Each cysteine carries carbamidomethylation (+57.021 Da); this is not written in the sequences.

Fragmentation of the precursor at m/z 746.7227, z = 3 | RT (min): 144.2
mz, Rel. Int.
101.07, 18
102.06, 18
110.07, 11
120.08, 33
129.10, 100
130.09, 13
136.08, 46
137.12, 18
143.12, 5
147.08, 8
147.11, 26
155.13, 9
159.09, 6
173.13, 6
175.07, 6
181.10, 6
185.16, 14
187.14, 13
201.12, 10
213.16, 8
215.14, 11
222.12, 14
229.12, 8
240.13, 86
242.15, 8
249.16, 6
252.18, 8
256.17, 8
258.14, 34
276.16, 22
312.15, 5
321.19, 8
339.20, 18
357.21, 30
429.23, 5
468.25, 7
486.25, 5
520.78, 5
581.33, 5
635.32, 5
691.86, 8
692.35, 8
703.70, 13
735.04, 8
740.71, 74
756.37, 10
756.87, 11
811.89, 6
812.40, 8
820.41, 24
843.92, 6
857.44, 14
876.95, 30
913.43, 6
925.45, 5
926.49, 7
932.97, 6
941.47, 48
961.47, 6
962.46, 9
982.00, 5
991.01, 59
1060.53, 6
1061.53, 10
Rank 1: EKVELQELNDRFANYIEK (confidence 0.99)
Modified residues: none; Formula: C99H156N26O33; Calculated mass: 2237.1328 Da; Share of listed intensity explained: 77%; Protein: Desmin (DES, P17661); Location: 108-125; Measured neutral mass: 2237.146 Da
Fragment ions: 147.11 y1, 276.16 y2, 520.78 y8²⁺, 635.32 y10²⁺, 691.86 y11²⁺, 756.37 y12²⁺, 820.41 y13²⁺, 876.95 y14²⁺, 941.47 y15²⁺, 991.01 y16²⁺, 703.70 y17³⁺, 258.14 b2, 357.21 b3, 486.25 b4, 843.92 b14²⁺, 925.45 b15²⁺, 982.00 b16²⁺, 129.10 y1-H2O, 130.09 y1-NH3, 811.89 y13-NH3²⁺, 932.97 y15-NH3²⁺, 240.13 b2-H2O, 339.20 b3-H2O, 468.25 b4-H2O, 581.33 b5-H2O, 102.06 a1, 740.71 p-H2O³⁺, 201.12 internal VE-CO, 229.12 internal VE, 242.15 internal LQ, 101.07 Q immonium, 120.08 F immonium, 136.08 Y immonium, 692.35 y11²⁺ M+1, 756.87 y12²⁺ M+1, 812.40 y13-NH3²⁺ M+1

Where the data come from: In terms of species, the sample is from Homo sapiens. Recorded for this sample: material: prostate tissue (FFPE radical prostatectomy); extract: whole cell protein extract, SAX fractionated; method: Super-SILAC spike-in reference, Q Exactive. Tandem mass spectra were obtained by HCD.